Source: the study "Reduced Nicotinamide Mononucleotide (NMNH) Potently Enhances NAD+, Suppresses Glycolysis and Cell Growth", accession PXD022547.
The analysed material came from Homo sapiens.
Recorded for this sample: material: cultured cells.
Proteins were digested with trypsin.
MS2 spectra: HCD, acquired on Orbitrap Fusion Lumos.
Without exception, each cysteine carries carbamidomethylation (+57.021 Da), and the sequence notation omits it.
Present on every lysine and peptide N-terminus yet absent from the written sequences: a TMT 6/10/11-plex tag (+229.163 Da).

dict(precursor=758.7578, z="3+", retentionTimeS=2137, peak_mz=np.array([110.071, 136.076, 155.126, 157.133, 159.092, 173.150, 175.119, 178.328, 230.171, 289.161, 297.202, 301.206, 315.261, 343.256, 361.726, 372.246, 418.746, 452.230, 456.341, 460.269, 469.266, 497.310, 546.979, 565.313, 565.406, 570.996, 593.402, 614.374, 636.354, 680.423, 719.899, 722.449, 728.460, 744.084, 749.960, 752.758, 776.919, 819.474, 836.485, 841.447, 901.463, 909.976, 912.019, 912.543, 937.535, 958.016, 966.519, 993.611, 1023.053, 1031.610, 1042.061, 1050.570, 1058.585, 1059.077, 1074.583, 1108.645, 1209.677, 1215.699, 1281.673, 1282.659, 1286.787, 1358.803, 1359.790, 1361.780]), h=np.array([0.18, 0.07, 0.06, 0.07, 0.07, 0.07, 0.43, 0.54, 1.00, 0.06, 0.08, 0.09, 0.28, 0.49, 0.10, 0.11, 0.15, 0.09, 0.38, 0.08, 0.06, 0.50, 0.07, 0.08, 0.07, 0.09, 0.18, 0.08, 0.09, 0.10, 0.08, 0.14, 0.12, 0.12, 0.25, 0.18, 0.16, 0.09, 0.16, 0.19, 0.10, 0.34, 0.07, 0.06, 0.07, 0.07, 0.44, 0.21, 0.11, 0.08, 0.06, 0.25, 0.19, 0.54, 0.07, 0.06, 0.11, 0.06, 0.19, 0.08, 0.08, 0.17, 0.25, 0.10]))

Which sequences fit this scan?
  ILHENTQTDKALYNR (prob. 0.99)

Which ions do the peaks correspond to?
230.17: tag ion; 497.31: y6^2; 343.26: b1; 966.52: y14^2; 175.12: y1; 456.34: b2; 909.98: y13^2; 315.26: a1; 1050.57: b14^2; 993.61: y6; 841.45: y12^2; 1281.67: b9; 110.07: immonium H; 752.76: p-H2O^3; 593.40: b3; 836.49: b5; 776.92: y11^2; 418.75: b5^2; 722.45: b4; 1209.68: y8; 901.46: y13-NH3^2; 361.73: b4^2; 819.47: b5-NH3; 636.35: y5; 452.23: y3; 460.27: b6-H2O^2; 565.31: y4; 719.90: y10^2; 297.20: b3^2; 565.41: a3; 958.02: y14-NH3^2; 136.08: immonium Y; 937.54: b6; 912.02: b12^2; 289.16: y2; 1108.65: y7; 469.27: b6^2; 1042.06: b14-NH3^2